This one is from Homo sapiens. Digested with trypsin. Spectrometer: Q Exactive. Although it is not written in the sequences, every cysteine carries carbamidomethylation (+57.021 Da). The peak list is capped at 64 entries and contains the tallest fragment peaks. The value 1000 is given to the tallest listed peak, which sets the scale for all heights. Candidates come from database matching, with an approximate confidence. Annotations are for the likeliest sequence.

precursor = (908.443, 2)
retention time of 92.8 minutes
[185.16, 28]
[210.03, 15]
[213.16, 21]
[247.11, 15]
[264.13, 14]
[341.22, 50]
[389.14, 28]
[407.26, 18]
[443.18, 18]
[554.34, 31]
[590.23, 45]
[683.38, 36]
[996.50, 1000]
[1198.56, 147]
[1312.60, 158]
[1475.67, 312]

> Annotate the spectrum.
185.16 is a2+, 213.16 is b2+, 341.22 is b3+, 407.26 is y3+, 443.18 is internal-PTDE, 554.34 is y4+, 683.38 is y5+, 996.50 is y8+, 1198.56 is y10+, 1312.60 is y11+, 1475.67 is y12+

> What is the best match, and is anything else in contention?
LVQYNSDPTDEFFLK, probability 0.99

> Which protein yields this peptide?
Collagen alpha-3(VI) chain (COL6A3, P12111), residues 1680 to 1694.